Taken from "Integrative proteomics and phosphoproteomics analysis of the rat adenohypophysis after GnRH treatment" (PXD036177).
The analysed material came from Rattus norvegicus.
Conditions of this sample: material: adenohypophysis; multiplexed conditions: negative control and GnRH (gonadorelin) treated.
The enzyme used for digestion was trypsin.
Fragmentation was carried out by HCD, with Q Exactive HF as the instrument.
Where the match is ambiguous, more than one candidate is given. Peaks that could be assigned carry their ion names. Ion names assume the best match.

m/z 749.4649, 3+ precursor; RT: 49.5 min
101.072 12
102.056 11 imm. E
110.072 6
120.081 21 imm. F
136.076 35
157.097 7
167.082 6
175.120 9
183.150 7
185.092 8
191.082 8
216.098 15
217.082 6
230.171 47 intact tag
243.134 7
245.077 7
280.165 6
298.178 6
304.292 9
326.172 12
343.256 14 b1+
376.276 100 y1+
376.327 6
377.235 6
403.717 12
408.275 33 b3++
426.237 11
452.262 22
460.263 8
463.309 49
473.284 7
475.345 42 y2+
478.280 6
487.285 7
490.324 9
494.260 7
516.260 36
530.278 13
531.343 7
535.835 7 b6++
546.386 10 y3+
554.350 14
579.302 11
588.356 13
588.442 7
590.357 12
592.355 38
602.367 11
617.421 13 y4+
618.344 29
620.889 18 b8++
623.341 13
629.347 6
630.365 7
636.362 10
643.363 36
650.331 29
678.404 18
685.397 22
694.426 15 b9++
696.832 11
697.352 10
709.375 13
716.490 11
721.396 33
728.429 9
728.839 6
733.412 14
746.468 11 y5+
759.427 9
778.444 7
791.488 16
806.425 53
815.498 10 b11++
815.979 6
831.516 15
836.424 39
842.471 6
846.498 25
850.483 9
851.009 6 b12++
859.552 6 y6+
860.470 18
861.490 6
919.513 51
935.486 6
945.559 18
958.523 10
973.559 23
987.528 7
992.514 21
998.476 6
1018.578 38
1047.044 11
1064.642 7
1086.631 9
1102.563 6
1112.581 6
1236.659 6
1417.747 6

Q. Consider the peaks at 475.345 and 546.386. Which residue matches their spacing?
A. A residue mass of 71.037, that of alanine (A), matches the observed gap of 71.041.

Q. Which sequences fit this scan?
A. [TMT6plex]-LK[TMT6plex]DPSALGFLEAAVK[TMT6plex] (99%)

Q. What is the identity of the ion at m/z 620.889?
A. The ion b8++ gives the peak at m/z 620.889; it corresponds to the first 8 residues (LKDPSALG), charge 2+.